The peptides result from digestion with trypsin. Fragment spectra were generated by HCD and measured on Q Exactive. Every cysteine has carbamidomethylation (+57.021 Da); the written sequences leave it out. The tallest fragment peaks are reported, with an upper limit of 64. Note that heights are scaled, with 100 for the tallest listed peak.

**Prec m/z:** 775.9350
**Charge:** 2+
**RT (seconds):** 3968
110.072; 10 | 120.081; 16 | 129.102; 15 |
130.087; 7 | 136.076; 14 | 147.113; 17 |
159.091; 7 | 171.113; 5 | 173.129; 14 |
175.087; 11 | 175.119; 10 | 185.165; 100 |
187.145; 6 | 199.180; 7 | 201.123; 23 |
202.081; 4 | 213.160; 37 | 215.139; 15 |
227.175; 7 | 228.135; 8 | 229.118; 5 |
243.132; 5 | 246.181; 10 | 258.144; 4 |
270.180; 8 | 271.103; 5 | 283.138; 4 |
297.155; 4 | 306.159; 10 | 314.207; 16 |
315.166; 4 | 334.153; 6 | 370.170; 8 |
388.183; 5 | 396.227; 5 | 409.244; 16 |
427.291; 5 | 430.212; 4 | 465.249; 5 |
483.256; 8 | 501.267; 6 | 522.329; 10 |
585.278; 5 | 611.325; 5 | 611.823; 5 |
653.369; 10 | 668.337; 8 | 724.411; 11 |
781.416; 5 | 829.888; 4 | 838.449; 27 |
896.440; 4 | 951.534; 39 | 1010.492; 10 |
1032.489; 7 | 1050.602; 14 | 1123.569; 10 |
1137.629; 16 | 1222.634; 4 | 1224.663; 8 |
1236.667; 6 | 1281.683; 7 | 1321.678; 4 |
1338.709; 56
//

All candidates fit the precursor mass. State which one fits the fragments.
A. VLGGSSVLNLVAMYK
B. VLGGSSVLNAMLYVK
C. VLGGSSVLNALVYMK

Option B: VLGGSSVLNAMLYVK.

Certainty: 0.99
Ion assignments:
ion	m/z
y1+	147.113
y2+	246.181
y3+	409.244
y4+	522.329
y5+	653.369
y6+	724.411
y7+	838.449
y8+	951.534
y9+	1050.602
y10+	1137.629
y11+	1224.663
y12+	1281.683
y13+	1338.709
b2+	213.160
b3+	270.180
b6+	501.267
y1-H2O+	129.102
y1-NH3+	130.087
y13-NH3+	1321.678
b5-H2O+	396.227
b6-H2O+	483.256
a2+	185.165
internal LG	171.113
internal GGS	202.081
internal LN	228.135
internal LGGS	315.166
internal LNAM	430.212
immonium Y	136.076